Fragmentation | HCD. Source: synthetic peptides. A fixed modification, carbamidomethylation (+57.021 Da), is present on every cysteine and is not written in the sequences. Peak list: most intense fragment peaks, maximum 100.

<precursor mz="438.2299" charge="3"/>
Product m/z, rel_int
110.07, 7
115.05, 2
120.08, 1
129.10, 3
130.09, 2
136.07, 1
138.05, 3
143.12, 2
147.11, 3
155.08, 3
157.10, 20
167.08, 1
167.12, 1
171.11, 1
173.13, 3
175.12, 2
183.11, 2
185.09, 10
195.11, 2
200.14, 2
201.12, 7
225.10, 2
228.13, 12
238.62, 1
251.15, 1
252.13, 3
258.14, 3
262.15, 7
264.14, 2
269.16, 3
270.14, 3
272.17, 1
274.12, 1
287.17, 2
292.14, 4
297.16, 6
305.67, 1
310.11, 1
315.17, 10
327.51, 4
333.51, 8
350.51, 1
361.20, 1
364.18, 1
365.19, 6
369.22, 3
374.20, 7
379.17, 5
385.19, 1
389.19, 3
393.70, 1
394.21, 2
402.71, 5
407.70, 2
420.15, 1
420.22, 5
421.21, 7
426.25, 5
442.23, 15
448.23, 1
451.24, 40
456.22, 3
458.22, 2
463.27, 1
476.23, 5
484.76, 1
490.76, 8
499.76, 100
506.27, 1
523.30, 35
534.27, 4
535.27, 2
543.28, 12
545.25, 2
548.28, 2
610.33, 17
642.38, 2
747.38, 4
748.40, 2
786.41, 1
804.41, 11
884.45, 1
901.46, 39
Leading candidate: GGLSPPGHSPGPPR
Confidence: 0.99
PTMs: none
Molecular formula: C57H89N19O17
Precursor error: -0.4 ppm
Share of listed intensity explained: 85%
Backbone bonds with an ion: 12 of 13
Ions assigned: 110.07 imm. H; 115.05 b(2); 143.12 int(GL-CO); 155.08 int(PG); 157.10 int(SP-CO); 167.08 int(SP-H2O); 167.12 int(PP-CO); 171.11 int(GL); 173.13 int(LS-CO); 175.12 y(1); 183.11 int(LS-H2O); 185.09 int(SP); 195.11 int(PP); 200.14 a(3); 201.12 int(LS); 225.10 int(HS); 228.13 b(3); 252.13 int(PPG); 258.14 int(GLS); 262.15 y(5)(2+); 272.17 y(2); 287.17 a(4); 292.14 int(PGH); 297.16 b(4)-H2O; 305.67 y(6)(2+); 315.17 b(4); 365.19 y(7)-H2O(2+); 369.22 y(3); 374.20 y(7)(2+); 379.17 int(PGHS); 389.19 int(PPGH); 393.70 y(8)-H2O(2+); 394.21 b(5)-H2O; 402.71 y(8)(2+); 426.25 y(4); 442.23 y(9)-H2O(2+); 451.24 y(9)(2+); 476.23 int(PPGHS); 490.76 y(10)-H2O(2+); 499.76 y(10)(2+); 506.27 y(5)-NH3; 523.30 y(5); 534.27 y(11)-H2O(2+); 543.28 y(11)(2+); 610.33 y(6); 747.38 y(7); 786.41 y(8)-H2O; 804.41 y(8); 901.46 y(9)